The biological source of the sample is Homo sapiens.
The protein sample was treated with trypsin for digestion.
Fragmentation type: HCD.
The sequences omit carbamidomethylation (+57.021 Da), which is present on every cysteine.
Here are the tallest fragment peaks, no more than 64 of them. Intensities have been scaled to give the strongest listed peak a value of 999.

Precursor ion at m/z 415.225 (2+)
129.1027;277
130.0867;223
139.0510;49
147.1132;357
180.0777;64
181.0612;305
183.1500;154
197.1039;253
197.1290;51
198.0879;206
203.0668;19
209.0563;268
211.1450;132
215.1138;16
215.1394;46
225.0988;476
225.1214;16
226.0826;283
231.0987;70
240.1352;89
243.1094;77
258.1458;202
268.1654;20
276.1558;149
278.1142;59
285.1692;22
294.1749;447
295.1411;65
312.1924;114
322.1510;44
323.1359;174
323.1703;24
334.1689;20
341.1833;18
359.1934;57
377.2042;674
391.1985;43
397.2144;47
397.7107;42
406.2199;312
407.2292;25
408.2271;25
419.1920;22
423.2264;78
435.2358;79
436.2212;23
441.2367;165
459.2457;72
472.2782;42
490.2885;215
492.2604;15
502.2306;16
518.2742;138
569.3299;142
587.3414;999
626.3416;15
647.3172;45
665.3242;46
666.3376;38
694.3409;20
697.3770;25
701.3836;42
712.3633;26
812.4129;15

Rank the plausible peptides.
QNPLTEK - almost certain

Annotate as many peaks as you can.
y1-H2O 129.10, y1-NH3 130.09, y1 147.11, int. PL-CO 183.15, int. LT-H2O 197.13, int. PL 211.15, a2 215.11, int. LT 215.14, b2-H2O 225.10, b2-NH3 226.08, int. TE 231.10, b2 243.11, y2-H2O 258.15, y2 276.16, y5-H2O^2 285.17, y5^2 294.17, int. PLT 312.19, b3-H2O 322.15, b3-NH3 323.14, y3-H2O 359.19, y3 377.20, prec-H2O^2 406.22, b4-H2O 435.24, b4-NH3 436.22, int. PLTE 441.24, y4-H2O 472.28, y4 490.29, y5-H2O 569.33, y5 587.34, b6-H2O 665.32, y6 701.38